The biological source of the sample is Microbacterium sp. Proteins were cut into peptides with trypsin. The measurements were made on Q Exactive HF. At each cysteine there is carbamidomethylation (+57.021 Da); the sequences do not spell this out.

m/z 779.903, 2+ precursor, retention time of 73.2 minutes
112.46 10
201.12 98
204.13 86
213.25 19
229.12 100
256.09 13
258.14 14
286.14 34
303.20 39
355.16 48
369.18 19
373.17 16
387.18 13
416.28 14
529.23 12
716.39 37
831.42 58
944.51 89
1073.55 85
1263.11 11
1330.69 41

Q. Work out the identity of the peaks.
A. 229.12 b2+, 201.12 a2+, 944.51 y9+, 204.13 y2+, 1073.55 y10+, 831.42 y8+, 355.16 b4-H2O+, 1330.69 y13+, 303.20 y3+, 716.39 y7+, 286.14 b3+, 373.17 b4+, 258.14 a3+, 416.28 y4+, 387.18 int. EGSI

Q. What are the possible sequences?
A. VEGSIELDGNELVGK [0.99]

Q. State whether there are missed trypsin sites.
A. No missed cleavages.

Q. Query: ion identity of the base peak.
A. The peak at m/z 229.12 is the ion b2+, which here means the first 2 residues (VE), charge 1+.